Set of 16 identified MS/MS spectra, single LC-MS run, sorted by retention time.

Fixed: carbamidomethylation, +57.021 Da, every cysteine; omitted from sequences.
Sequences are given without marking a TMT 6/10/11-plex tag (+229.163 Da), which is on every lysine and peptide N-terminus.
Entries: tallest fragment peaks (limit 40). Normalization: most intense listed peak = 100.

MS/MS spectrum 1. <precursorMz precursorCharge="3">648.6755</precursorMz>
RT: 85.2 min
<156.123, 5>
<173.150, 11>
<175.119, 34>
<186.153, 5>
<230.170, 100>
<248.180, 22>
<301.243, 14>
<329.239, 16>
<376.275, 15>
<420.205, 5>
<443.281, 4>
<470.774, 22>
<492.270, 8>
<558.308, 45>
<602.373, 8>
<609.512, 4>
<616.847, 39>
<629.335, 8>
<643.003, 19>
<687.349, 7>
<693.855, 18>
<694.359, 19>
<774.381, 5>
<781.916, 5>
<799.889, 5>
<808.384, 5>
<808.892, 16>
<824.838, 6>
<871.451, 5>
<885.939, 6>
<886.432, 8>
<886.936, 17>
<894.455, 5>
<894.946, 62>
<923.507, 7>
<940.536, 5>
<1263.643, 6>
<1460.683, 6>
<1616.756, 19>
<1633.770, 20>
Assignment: VNDESTEGKTSYR [secure]
Calculated monoisotopic mass: 1943.0002 Da
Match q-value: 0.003
Taxon: Homo sapiens
Order not fixed by the main ion series: T6-E7, G8-Y12
Peak identities: 175.12 y(1), 940.54 y(6), 470.77 y(6)++, 629.34 y(9)++, 693.86 y(10)++, 808.38 y(12)++, 329.24 b(1), 443.28 b(2), 558.31 b(3), 687.35 b(4), 774.38 b(5), 923.51 y(6)-NH3, 301.24 a(1), 643.00 precursor-NH3+++, 230.17 cleaved tag, 694.36 y(10)++ 13C

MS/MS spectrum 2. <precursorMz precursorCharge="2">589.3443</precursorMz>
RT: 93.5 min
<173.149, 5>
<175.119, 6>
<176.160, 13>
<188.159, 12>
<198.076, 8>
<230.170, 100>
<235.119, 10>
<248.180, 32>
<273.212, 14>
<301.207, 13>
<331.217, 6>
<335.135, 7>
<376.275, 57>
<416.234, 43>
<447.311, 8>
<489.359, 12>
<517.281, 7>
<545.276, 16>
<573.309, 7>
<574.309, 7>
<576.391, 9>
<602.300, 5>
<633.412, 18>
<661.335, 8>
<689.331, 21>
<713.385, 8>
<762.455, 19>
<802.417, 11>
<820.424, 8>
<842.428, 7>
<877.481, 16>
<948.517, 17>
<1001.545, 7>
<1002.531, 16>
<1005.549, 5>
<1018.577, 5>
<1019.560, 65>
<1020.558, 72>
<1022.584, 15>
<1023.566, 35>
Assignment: ADEGSLK [secure]
Calculated monoisotopic mass: 1176.6756 Da
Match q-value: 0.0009
Taxon: Homo sapiens
Order not fixed by the main ion series: none
Peak identities: 376.28 y(1), 489.36 y(2), 576.39 y(3), 633.41 y(4), 762.46 y(5), 877.48 y(6), 301.21 b(1), 416.23 b(2), 545.28 b(3), 602.30 b(4), 689.33 b(5), 802.42 b(6), 273.21 a(1), 517.28 a(3), 661.34 a(5), 230.17 cleaved tag

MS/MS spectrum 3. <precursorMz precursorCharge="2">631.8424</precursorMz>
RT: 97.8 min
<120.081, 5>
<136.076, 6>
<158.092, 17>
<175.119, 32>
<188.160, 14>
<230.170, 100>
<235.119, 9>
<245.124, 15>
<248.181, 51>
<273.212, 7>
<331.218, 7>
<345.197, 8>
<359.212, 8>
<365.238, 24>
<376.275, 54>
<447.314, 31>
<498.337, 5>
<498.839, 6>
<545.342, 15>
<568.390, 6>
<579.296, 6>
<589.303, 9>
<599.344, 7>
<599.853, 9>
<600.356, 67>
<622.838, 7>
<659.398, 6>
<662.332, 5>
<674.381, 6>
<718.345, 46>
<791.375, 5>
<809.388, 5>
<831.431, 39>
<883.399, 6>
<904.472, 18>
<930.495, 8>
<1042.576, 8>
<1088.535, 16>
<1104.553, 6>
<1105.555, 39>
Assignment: ETEELVASR [secure]
Calculated monoisotopic mass: 1261.6717 Da
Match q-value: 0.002
Taxon: Homo sapiens
Order not fixed by the main ion series: T2-E3, A7-S8
Peak identities: 175.12 y(1), 545.34 y(5), 674.38 y(6), 904.47 y(8), 359.21 b(1), 589.30 b(3), 718.35 b(4), 831.43 b(5), 930.50 b(6), 158.09 y(1)-NH3, 245.12 y(2)-NH3, 331.22 a(1), 622.84 precursor-H2O++, 230.17 cleaved tag

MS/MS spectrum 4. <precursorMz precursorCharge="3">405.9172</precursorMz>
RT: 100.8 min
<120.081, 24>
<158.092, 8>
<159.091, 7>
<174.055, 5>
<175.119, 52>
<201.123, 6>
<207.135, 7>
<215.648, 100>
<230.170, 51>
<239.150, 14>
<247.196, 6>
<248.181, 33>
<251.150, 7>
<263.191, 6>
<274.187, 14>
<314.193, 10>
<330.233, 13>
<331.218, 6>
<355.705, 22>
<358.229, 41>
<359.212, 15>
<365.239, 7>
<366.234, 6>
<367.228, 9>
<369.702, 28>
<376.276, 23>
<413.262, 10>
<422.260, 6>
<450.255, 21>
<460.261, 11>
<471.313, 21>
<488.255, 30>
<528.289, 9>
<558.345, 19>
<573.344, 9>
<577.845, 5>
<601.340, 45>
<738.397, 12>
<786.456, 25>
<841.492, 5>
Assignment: QLSLDVRR [secure]
Calculated monoisotopic mass: 1214.7298 Da
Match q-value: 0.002
Taxon: Homo sapiens
Order not fixed by the main ion series: L4-D5
Peak identities: 175.12 y(1), 331.22 y(2), 215.65 y(3)++, 358.23 b(1), 471.31 b(2), 558.35 b(3), 786.46 b(5), 158.09 y(1)-NH3, 314.19 y(2)-NH3, 413.26 y(3)-NH3, 207.14 y(3)-NH3++, 528.29 y(4)-NH3, 841.49 y(7)-NH3, 330.23 a(1), 201.12 internal-LS, 230.17 cleaved tag

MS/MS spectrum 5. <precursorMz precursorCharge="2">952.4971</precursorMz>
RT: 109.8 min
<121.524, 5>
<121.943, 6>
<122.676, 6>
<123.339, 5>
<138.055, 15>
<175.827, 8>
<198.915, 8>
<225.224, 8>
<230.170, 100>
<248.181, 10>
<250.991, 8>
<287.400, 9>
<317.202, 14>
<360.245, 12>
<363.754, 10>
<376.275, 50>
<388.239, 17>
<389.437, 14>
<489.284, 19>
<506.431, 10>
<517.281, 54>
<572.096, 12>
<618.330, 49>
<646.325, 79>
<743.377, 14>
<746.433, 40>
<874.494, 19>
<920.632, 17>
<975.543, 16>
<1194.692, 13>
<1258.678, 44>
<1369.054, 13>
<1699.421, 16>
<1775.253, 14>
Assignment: SAEEPWTQNQQK [secure]
Calculated monoisotopic mass: 1902.9841 Da
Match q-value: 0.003
Taxon: Homo sapiens
Order not fixed by the main ion series: N9-Q11
Peak identities: 376.28 y(1), 746.43 y(4), 874.49 y(5), 975.54 y(6), 1258.68 y(8), 317.20 b(1), 388.24 b(2), 517.28 b(3), 646.33 b(4), 743.38 b(5), 360.25 a(2), 489.28 a(3), 618.33 a(4), 230.17 cleaved tag

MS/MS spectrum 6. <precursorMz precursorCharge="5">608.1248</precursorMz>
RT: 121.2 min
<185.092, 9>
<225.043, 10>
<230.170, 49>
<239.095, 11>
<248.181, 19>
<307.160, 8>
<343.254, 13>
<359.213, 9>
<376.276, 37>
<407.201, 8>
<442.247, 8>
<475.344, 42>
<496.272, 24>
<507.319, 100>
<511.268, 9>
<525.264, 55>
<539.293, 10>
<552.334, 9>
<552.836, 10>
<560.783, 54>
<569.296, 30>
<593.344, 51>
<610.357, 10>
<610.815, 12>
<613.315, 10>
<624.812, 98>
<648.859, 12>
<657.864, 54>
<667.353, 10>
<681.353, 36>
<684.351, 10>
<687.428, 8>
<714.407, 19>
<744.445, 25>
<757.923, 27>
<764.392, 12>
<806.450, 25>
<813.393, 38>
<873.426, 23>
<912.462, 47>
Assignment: M(ox)EGGGAEVHAQLPSLEGDLRGPDVK [probable]
Calculated monoisotopic mass: 3035.5752 Da
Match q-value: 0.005
Taxon: Homo sapiens
Order not fixed by the main ion series: M1-L12, G17-D18, L19-R20, P22-D23
Peak identities: 376.28 y(1), 475.34 y(2), 687.43 y(4), 744.45 y(5), 507.32 y(7)++, 593.34 y(9)++, 657.86 y(10)++, 714.41 y(11)++, 757.92 y(12)++, 806.45 y(13)++, 648.86 y(10)-H2O++, 442.25 b(2)-CH4SO, 613.32 b(5)-CH4SO, 684.35 b(6)-CH4SO, 813.39 b(7)-CH4SO, 912.46 b(8)-CH4SO, 230.17 cleaved tag

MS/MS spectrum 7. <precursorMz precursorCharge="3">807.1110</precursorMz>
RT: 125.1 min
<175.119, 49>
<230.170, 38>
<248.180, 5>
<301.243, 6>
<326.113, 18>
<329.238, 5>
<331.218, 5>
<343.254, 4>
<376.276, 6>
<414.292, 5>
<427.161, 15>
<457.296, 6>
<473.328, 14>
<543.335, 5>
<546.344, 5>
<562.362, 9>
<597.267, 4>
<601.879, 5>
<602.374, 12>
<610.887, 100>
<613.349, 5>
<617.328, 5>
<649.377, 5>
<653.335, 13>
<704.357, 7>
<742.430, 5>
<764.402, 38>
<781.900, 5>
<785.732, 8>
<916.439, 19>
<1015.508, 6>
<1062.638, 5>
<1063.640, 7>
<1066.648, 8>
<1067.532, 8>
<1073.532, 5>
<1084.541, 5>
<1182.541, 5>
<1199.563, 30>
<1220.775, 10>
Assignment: TGPQNGWNDPPALNRVPK [probable]
Calculated monoisotopic mass: 2418.3174 Da
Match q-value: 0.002
Taxon: Homo sapiens
Order not fixed by the main ion series: G2-Q4, N5-N8, P11-V16
Peak identities: 376.28 y(1), 473.33 y(2), 562.36 y(8)++, 1220.78 y(9), 610.89 y(9)++, 331.22 b(1), 613.35 b(4), 1084.54 b(8), 1199.56 b(9), 602.37 y(9)-NH3++, 1182.54 b(9)-NH3, 457.30 a(3), 649.38 internal-PPALNR, 230.17 cleaved tag

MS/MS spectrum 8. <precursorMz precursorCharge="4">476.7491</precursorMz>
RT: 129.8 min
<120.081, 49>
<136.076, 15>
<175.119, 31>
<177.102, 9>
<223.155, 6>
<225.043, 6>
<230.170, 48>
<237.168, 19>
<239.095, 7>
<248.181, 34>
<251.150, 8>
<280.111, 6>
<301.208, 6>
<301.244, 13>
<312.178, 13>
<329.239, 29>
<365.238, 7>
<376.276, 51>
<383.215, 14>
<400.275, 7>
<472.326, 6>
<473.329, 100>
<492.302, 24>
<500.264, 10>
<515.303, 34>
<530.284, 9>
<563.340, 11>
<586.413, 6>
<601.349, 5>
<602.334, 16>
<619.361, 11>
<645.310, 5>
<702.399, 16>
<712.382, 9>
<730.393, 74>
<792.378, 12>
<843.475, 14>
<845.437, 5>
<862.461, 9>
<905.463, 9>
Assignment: VYANGQHLFDFAHR [secure]
Calculated monoisotopic mass: 1902.9692 Da
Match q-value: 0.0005
Taxon: Homo sapiens
Order not fixed by the main ion series: N4-Q6
Peak identities: 175.12 y(1), 312.18 y(2), 383.22 y(3), 530.28 y(4), 645.31 y(5), 792.38 y(6), 905.46 y(7), 329.24 b(1), 492.30 b(2), 563.34 b(3), 862.46 b(6), 500.26 b(7)++, 845.44 b(6)-NH3, 301.24 a(1), 120.08 immonium F, 136.08 immonium Y, 230.17 cleaved tag

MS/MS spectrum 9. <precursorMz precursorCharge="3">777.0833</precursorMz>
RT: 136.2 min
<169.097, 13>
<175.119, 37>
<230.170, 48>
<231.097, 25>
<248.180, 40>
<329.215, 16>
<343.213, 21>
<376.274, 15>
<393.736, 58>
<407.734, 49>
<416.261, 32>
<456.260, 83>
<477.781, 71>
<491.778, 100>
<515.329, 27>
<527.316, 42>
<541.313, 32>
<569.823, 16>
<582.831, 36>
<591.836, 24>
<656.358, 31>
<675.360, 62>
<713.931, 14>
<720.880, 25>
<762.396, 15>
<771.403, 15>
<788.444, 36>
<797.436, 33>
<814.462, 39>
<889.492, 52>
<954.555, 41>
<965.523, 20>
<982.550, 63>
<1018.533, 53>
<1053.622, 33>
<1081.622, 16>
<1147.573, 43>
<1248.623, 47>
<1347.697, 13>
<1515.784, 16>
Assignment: IRGEEPAVTEETLCVGLAR [secure]
Calculated monoisotopic mass: 2328.2310 Da
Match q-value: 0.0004
Taxon: Homo sapiens
Order not fixed by the main ion series: I1-E4, G16-A18
Peak identities: 175.12 y(1), 416.26 y(4), 515.33 y(5), 675.36 y(6), 788.44 y(7), 889.49 y(8), 1018.53 y(9), 1147.57 y(10), 1248.62 y(11), 1347.70 y(12), 1515.78 y(14), 343.21 b(4)++, 814.46 b(5), 407.73 b(5)++, 456.26 b(6)++, 982.55 b(7), 491.78 b(7)++, 1081.62 b(8), 541.31 b(8)++, 591.84 b(9)++, 656.36 b(10)++, 720.88 b(11)++, 771.40 b(12)++, 797.44 b(5)-NH3, 965.52 b(7)-NH3, 582.83 b(9)-H2O++, 762.40 b(12)-H2O++, 954.56 a(7), 1053.62 a(8), 169.10 internal-PA, 231.10 internal-TE, 230.17 cleaved tag

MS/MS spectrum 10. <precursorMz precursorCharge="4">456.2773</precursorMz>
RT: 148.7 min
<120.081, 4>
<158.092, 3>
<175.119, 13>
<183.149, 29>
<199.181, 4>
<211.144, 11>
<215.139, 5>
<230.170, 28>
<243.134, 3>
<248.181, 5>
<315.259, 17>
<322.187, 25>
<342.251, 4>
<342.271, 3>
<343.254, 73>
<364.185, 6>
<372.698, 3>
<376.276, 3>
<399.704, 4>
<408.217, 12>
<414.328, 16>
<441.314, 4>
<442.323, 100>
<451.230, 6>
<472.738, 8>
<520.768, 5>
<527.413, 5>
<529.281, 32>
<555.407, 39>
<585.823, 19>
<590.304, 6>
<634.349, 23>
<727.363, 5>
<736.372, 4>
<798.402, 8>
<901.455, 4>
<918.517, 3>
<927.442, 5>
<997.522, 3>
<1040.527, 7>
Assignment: LVIPILEAHREFR [secure]
Calculated monoisotopic mass: 1821.0828 Da
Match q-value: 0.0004
Taxon: Homo sapiens
Order not fixed by the main ion series: H9-R10
Peak identities: 175.12 y(1), 322.19 y(2), 451.23 y(3), 372.70 y(5)++, 408.22 y(6)++, 472.74 y(7)++, 529.28 y(8)++, 585.82 y(9)++, 634.35 y(10)++, 343.25 b(1), 442.32 b(2), 555.41 b(3), 158.09 y(1)-NH3, 590.30 y(4)-NH3, 727.36 y(5)-NH3, 364.19 y(5)-NH3++, 798.40 y(6)-NH3, 399.70 y(6)-NH3++, 927.44 y(7)-NH3, 1040.53 y(8)-NH3, 520.77 y(8)-NH3++, 315.26 a(1), 414.33 a(2), 527.41 a(3), 183.15 internal-IP-CO, 211.14 internal-IP, 215.14 internal-LE-CO, 243.13 internal-LE, 120.08 immonium F, 230.17 cleaved tag

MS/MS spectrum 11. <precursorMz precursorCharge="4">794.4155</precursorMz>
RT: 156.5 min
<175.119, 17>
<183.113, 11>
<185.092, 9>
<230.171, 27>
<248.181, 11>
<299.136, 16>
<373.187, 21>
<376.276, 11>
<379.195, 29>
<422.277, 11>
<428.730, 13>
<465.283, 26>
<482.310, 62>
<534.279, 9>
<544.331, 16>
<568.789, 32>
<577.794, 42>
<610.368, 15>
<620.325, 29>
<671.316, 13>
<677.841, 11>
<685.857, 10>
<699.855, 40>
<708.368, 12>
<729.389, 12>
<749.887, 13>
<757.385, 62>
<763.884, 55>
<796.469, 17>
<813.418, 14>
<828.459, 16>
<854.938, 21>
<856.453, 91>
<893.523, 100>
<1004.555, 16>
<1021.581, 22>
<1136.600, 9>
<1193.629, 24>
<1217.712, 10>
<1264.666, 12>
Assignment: FGGEHVPNSPFQVTALAGDQPSVQPPLR [secure]
Calculated monoisotopic mass: 3173.6461 Da
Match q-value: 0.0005
Taxon: Homo sapiens
Order not fixed by the main ion series: F1-E4, P7-N8, P10-F11, T14-L16, S22-V23, P25-L27
Peak identities: 175.12 y(1), 482.31 y(4), 610.37 y(5), 796.47 y(7), 893.52 y(8), 1021.58 y(9), 1136.60 y(10), 1193.63 y(11), 1264.67 y(12), 620.33 b(4), 757.39 b(5), 379.20 b(5)++, 856.45 b(6), 428.73 b(6)++, 534.28 b(8)++, 577.79 b(9)++, 699.86 b(11)++, 763.88 b(12)++, 813.42 b(13)++, 465.28 y(4)-NH3, 1004.56 y(9)-NH3, 568.79 b(9)-H2O++, 854.94 b(14)-H2O++, 729.39 a(5), 828.46 a(6), 185.09 internal-SP, 299.14 internal-PNS, 373.19 internal-PFQ, 671.32 internal-PNSPFQ, 230.17 cleaved tag

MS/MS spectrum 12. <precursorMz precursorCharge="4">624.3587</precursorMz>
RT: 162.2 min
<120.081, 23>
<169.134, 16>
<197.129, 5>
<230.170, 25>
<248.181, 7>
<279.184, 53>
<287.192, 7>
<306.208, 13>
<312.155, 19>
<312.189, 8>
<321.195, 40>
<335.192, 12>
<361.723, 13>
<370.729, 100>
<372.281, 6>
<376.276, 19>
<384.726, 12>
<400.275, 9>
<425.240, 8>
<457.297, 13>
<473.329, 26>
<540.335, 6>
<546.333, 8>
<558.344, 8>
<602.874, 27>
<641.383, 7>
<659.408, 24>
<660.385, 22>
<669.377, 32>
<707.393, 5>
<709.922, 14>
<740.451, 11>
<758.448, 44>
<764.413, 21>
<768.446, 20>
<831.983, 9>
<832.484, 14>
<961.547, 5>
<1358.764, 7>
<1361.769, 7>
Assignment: GLGM(ox)EVFPVDLIYRPWK [probable]
Calculated monoisotopic mass: 2493.3860 Da
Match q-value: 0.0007
Taxon: Homo sapiens
Order not fixed by the main ion series: M4-V6, I12-R14, P15-W16
Peak identities: 376.28 y(1), 659.41 y(3), 546.33 y(6)++, 602.87 y(7)++, 660.39 y(8)++, 709.92 y(9)++, 758.45 y(10)++, 831.98 y(11)++, 287.19 b(1), 400.28 b(2), 457.30 b(3), 961.55 y(5)-NH3, 540.34 b(4)-CH4SO, 669.38 b(5)-CH4SO, 768.45 b(6)-CH4SO, 372.28 a(2), 312.16 internal-PVD, 425.24 internal-PVDL, 120.08 immonium F, 230.17 cleaved tag, 832.48 y(11)++ 13C

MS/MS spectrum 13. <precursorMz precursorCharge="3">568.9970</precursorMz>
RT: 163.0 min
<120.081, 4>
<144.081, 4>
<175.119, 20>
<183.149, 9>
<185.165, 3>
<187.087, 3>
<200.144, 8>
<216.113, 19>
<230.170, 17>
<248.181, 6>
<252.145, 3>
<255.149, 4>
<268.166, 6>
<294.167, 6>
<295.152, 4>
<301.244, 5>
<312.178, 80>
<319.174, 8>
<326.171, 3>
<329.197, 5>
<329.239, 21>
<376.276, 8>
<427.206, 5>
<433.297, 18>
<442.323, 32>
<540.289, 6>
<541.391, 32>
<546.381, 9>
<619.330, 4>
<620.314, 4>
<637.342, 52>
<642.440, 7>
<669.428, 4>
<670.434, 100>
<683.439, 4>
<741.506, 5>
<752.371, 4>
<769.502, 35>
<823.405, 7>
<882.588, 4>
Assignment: VLVEVLADPLDHR [secure]
Calculated monoisotopic mass: 1703.9773 Da
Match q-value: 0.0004
Taxon: Homo sapiens
Order not fixed by the main ion series: none
Peak identities: 175.12 y(1), 312.18 y(2), 427.21 y(3), 540.29 y(4), 637.34 y(5), 319.17 y(5)++, 752.37 y(6), 823.41 y(7), 329.24 b(1), 442.32 b(2), 541.39 b(3), 670.43 b(4), 769.50 b(5), 882.59 b(6), 294.17 y(2)-H2O, 295.15 y(2)-NH3, 619.33 y(5)-H2O, 620.31 y(5)-NH3, 301.24 a(1), 642.44 a(4), 741.51 a(5), 326.17 internal-DPL, 230.17 cleaved tag

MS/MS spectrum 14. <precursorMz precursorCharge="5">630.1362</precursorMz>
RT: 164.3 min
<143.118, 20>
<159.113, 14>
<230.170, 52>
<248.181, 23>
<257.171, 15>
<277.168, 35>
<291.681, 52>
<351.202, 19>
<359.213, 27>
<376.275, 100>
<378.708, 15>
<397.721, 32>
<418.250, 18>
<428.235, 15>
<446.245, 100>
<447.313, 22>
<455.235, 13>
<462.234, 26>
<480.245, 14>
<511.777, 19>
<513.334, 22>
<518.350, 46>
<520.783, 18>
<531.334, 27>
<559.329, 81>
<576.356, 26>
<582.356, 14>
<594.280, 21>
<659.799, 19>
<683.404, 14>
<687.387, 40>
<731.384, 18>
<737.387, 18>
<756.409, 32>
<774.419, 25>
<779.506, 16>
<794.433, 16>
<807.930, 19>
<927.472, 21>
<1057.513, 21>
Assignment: ESLQSVDVLREEVSEILDEM(ox)SHK [probable]
Calculated monoisotopic mass: 3145.6219 Da
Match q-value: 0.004
Taxon: Homo sapiens
Order not fixed by the main ion series: V6-E12, V13-S21
Peak identities: 376.28 y(1), 513.33 y(2), 257.17 y(2)++, 359.21 b(1), 446.25 b(2), 559.33 b(3), 687.39 b(4), 774.42 b(5), 807.93 b(12)++, 582.36 y(3)-H2O, 291.68 y(3)-H2O++, 683.40 y(4)-CH4SO, 927.47 y(6)-CH4SO, 428.24 b(2)-H2O, 756.41 b(5)-H2O, 418.25 a(2), 531.33 a(3), 230.17 cleaved tag

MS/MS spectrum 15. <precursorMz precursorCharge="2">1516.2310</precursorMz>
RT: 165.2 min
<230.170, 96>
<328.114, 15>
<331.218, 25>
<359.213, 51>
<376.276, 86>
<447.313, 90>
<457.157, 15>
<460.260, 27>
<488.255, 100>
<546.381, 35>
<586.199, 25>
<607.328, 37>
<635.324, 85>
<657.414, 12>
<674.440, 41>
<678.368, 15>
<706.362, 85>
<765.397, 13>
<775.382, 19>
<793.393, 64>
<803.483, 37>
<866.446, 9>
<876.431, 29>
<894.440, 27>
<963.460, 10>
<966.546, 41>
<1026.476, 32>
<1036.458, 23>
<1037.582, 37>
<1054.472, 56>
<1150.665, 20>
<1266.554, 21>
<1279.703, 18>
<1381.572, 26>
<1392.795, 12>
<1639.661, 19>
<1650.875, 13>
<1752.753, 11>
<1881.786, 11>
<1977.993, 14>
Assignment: EEFASTCPDDEEIELAYEQVAK [secure]
Calculated monoisotopic mass: 3030.4422 Da
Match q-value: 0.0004
Taxon: Homo sapiens
Order not fixed by the main ion series: P8-D9
Peak identities: 376.28 y(1), 447.31 y(2), 546.38 y(3), 674.44 y(4), 803.48 y(5), 966.55 y(6), 1037.58 y(7), 1150.67 y(8), 1279.70 y(9), 1392.80 y(10), 1650.88 y(12), 1977.99 y(15), 359.21 b(1), 488.26 b(2), 635.32 b(3), 706.36 b(4), 793.39 b(5), 894.44 b(6), 1054.47 b(7), 1266.55 b(9), 1381.57 b(10), 1639.66 b(12), 1752.75 b(13), 1881.79 b(14), 657.41 y(4)-NH3, 775.38 b(5)-H2O, 876.43 b(6)-H2O, 1036.46 b(7)-H2O, 331.22 a(1), 460.26 a(2), 607.33 a(3), 678.37 a(4), 765.40 a(5), 866.45 a(6), 1026.48 a(7), 328.11 internal-PDD, 457.16 internal-PDDE, 586.20 internal-PDDEE, 230.17 cleaved tag

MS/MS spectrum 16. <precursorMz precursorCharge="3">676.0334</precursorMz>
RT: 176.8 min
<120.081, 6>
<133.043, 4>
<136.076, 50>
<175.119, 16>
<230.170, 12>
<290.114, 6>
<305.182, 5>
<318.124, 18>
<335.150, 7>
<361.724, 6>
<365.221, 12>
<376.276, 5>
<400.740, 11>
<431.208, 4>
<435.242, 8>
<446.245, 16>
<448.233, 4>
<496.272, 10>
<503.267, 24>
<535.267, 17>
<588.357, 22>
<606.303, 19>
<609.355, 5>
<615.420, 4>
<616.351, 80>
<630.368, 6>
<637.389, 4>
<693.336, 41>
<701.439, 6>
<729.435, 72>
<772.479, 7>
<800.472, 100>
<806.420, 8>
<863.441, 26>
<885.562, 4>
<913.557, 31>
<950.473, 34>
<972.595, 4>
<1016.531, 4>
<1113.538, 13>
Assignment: TDGILALYSGLSASLCR [secure]
Calculated monoisotopic mass: 2025.0768 Da
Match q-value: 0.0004
Taxon: Homo sapiens
Order not fixed by the main ion series: T1-D2
Peak identities: 175.12 y(1), 335.15 y(2), 448.23 y(3), 535.27 y(4), 606.30 y(5), 693.34 y(6), 806.42 y(7), 863.44 y(8), 950.47 y(9), 1113.54 y(10), 446.25 b(2), 503.27 b(3), 616.35 b(4), 729.44 b(5), 800.47 b(6), 913.56 b(7), 318.12 y(2)-NH3, 431.21 y(3)-NH3, 588.36 a(4), 701.44 a(5), 772.48 a(6), 885.56 a(7), 133.04 immonium C(cam), 136.08 immonium Y, 230.17 cleaved tag

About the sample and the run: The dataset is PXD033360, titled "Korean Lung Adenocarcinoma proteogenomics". The sample was taken from Homo sapiens. Proteogenomic study of lung adenocarcinoma in never-smokers lacking EGFR and ALK alterations, integrating genome, transcriptome and TMT-based proteome and phosphoproteome of tumors and adjacent normal tissue. Tumors were classified into proliferation, immune, angiogenesis and metabolism subgroups with distinct outcomes. Each run is one high-pH fraction of a TMT 10-plex set mixing several patients' samples. Sample details: material: lung tissue; clinical group: never-smoker lung adenocarcinoma without EGFR or ALK alteration; extract: tryptic peptides, high-pH reversed-phase fraction, global proteome; fraction: 2. Cleaved with trypsin. The instrument was Q Exactive, and the fragmentation method was HCD.